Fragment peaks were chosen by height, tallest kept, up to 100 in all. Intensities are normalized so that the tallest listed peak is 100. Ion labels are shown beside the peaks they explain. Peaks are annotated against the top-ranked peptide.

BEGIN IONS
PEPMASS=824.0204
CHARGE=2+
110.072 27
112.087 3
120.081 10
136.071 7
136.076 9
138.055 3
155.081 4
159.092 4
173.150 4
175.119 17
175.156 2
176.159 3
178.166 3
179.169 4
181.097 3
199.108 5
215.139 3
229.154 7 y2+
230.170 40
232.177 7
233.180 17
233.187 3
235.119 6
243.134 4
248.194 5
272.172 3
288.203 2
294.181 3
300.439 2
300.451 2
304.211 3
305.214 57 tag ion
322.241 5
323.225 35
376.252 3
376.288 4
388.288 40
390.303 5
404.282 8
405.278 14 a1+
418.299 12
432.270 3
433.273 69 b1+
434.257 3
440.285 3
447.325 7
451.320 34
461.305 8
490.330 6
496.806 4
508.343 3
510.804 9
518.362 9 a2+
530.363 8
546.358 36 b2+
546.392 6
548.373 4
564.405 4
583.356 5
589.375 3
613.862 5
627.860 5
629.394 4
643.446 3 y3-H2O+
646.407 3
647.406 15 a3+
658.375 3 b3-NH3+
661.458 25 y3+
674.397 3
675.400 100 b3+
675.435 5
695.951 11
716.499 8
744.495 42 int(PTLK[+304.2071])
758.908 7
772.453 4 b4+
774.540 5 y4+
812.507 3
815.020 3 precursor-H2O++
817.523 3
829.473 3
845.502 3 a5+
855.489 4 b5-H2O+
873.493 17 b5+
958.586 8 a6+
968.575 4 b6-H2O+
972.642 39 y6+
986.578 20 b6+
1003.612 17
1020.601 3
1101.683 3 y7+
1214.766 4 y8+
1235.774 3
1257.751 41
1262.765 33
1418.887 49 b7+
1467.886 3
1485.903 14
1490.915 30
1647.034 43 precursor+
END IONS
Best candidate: [+304.2071]-QLEPTLK[+304.2071]PL, probability 99%
Molecular formula: C64[13C]14H133N13[15N]4O20; Mass error: -0.1 ppm; Explained intensity: 48%; Backbone bonds with an ion: 7 of 8; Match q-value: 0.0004; Protein: Charged multivesicular body protein 7 (CHMP7, Q8WUX9); Location: 445-453; Residues the ladder does not order: P8-L9

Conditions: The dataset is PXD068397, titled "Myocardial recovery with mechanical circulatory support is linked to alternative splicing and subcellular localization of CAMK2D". Sample origin: Homo sapiens. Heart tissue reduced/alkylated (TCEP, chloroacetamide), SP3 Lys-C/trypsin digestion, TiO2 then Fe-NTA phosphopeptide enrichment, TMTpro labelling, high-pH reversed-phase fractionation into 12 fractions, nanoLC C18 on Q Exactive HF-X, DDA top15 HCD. Enzyme: trypsin. The mass spectrometer used for acquisition was Q Exactive HF-X. Note that fragments of known charge are reported as if singly charged.